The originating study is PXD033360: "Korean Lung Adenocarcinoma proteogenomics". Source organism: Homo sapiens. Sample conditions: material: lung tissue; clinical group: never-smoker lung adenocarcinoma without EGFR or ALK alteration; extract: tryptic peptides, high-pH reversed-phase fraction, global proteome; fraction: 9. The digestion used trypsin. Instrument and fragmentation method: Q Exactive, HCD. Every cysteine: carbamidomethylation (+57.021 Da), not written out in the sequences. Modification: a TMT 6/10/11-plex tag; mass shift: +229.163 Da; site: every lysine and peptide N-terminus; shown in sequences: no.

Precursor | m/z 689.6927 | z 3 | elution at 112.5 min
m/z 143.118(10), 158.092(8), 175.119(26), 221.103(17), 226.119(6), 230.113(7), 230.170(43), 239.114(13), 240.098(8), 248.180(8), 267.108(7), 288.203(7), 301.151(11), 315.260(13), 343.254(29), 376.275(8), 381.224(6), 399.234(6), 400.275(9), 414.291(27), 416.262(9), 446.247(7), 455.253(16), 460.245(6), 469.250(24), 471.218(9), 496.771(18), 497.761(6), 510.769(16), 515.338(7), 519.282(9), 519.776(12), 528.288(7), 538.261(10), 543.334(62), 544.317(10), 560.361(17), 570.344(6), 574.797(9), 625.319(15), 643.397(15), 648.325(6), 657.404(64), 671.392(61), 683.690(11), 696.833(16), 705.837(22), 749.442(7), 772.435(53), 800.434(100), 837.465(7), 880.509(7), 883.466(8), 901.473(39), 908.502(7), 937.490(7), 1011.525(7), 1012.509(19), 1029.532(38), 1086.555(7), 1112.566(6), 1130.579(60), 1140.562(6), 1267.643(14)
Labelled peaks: 175.119 is y1, 288.203 is y2, 416.262 is y3, 544.317 is y4, 657.404 is y5, 772.435 is y6, 901.473 is y7, 1029.532 is y8, 1130.579 is y9, 1267.643 is y10, 343.254 is b1, 414.291 is b2, 543.334 is b3, 671.392 is b4, 800.434 is b5, 937.490 is b6, 469.250 is b6²⁺, 519.776 is b7²⁺, 648.325 is b9²⁺, 705.837 is b10²⁺, 158.092 is y1-NH3, 399.234 is y3-NH3, 883.466 is y7-H2O, 1011.525 is y8-H2O, 1012.509 is y8-NH3, 1112.566 is y9-H2O, 625.319 is y10-H2O²⁺, 460.245 is b6-H2O²⁺, 510.769 is b7-H2O²⁺, 574.797 is b8-H2O²⁺, 696.833 is b10-H2O²⁺, 315.260 is a1, 515.338 is a3, 643.397 is a4, 683.690 is precursor-H2O³⁺, 221.103 is internal HT-H2O, 230.113 is internal TQ, 239.114 is internal HT, 267.108 is internal EH, 230.170 is intact tag
Assignment: IAEQEHTQEDLQQLR [99%]
Formula: C84[13C]4H144N25[15N]O31
Precursor error: -1.6 ppm
From protein: Microtubule-actin cross-linking factor 1, isoforms 1/2/3/4/5 (MACF1, Q9UPN3)